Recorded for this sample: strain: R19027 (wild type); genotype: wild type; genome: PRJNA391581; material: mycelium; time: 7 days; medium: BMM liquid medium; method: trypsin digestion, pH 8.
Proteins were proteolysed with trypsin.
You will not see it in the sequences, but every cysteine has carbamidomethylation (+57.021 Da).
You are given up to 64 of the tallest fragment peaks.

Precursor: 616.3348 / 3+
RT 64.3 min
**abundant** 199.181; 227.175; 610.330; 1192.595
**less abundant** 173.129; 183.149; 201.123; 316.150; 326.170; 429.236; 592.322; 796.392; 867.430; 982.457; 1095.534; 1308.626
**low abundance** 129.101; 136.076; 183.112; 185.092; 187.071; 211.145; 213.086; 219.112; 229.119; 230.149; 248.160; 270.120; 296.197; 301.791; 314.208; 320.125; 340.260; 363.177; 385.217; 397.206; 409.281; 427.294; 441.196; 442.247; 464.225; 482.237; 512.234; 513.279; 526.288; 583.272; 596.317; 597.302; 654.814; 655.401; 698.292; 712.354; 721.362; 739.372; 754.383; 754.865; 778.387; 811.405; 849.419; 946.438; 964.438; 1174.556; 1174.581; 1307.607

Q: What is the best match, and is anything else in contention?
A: LIISLDPLDAGEPAGHTK (0.99)

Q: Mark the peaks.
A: y1-18 (129.101), int(IS-28) (173.129), int(IS-18) (183.112), int(PL-28) (183.149), int(DP-28) (185.092), int(DA) (187.071), a2 (199.181), int(IS) (201.123), int(PL) (211.145), int(DP) (213.086), b2 (227.175), int(LD) (229.119), y2-18 (230.149), y2 (248.160), int(IIS-18) (296.197), int(IIS) (314.208), int(SLD) (316.150), int(LDP) (326.170), b3 (340.260), int(PAGH) (363.177), y3 (385.217), int(PLDA) (397.206), b4-18 (409.281), b4 (427.294), int(ISLD) (429.236), int(DPLD) (441.196), int(PAGHT) (464.225), y5 (513.279), int(PLDAGE) (583.272), y6-18 (592.322), y6 (610.330), b6 (655.401), y7-18 (721.362), y7 (739.372), y8-18 (778.387), y8 (796.392), y9-18 (849.419), y9 (867.430), y10-18 (964.438), y10 (982.457), y11 (1095.534), y12-18 (1174.581), y12 (1192.595), y13 (1307.607)

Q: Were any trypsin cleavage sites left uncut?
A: Count: 0.